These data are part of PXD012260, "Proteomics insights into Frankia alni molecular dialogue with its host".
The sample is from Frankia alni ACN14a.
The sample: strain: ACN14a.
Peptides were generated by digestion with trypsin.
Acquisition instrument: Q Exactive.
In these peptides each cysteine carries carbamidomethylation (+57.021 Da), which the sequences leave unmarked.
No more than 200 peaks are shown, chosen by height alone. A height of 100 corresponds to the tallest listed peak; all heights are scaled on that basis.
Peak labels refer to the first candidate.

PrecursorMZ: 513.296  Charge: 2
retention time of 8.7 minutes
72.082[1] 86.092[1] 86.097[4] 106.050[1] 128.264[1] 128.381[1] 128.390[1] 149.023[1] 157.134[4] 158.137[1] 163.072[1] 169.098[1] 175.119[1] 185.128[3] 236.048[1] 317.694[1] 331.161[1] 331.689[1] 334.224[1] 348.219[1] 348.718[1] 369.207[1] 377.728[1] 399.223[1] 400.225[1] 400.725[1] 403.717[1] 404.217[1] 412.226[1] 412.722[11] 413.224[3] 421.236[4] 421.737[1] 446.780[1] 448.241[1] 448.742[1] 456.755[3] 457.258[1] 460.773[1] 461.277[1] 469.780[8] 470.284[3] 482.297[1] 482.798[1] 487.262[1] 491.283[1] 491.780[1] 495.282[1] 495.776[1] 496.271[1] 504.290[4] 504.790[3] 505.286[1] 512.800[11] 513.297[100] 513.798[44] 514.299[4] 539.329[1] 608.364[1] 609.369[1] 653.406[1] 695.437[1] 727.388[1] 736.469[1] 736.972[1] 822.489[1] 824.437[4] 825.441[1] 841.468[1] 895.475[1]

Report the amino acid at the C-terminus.
That is serine (S).

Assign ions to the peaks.
106.050 is y1; 163.072 is y2; 331.161 is y4; 487.262 is y5; 841.468 is y8; 421.236 is y8²⁺; 456.755 is y9²⁺; 185.128 is b2; 539.329 is b5; 695.437 is b6; 348.219 is b6²⁺; 460.773 is b9²⁺; 727.388 is y7-NH3; 824.437 is y8-NH3; 412.226 is y8-H2O²⁺; 412.722 is y8-NH3²⁺; 895.475 is y9-NH3; 448.241 is y9-NH3²⁺; 157.134 is a2; 504.290 is precursor-H2O²⁺; 513.297 is precursor²⁺; 169.098 is int(AP); 608.364 is int(PTRRP); 86.097 is immonium L/I; 158.137 is a2 iso1; 348.718 is b6²⁺ iso1; 413.224 is y8-NH3²⁺ iso1; 421.737 is y8²⁺ iso1; 448.742 is y9-NH3²⁺ iso1; 457.258 is y9²⁺ iso1; 461.277 is b9²⁺ iso1; 504.790 is precursor-H2O²⁺ iso1; 505.286 is precursor-H2O²⁺ iso2; 513.798 is precursor²⁺ iso1; 514.299 is precursor²⁺ iso2; 825.441 is y8-NH3 iso1

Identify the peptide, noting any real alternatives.
IAPTRRPAGS
ID confidence: 0.99

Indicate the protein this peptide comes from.
Oxidoreductase (FRAAL0954, Q0RS45), residues 333 to 342.